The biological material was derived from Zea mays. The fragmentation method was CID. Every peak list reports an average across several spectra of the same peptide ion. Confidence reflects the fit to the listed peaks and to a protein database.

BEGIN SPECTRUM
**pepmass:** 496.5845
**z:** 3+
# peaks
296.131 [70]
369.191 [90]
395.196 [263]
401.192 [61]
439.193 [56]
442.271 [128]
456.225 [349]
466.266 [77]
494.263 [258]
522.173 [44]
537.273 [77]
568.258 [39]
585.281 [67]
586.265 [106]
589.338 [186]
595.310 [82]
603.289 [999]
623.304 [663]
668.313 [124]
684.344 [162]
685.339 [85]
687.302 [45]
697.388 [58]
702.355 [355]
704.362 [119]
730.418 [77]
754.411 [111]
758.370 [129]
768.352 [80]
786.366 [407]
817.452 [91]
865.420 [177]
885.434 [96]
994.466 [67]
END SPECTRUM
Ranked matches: {"HSAVVEYVFSGHR": 0.99}
Modified residues: none
Theoretical neutral mass: 1486.7317 Da
Explained intensity: 80%
Bond coverage: 8 of 12
Order not fixed by the main ion series: H1-A3, G11-R13
What each peak is: y3 +GHR = 369.191, y4 +S = 456.225, y5 +F = 603.289, y6 +V = 702.355, y7 +Y = 865.420, y8 +E = 994.466, b3 +HSA = 296.131, b4 +V = 395.196, b5 +V = 494.263, b6 +E = 623.304, b7 +Y = 786.366, b8 +V = 885.434, y4-NH3 = 439.193, y5-H2O = 585.281, y5-NH3 = 586.265, y6-H2O = 684.344, y6-NH3 = 685.339, b7-H2O = 768.352, a5 = 466.266, a6 = 595.310, a7 = 758.370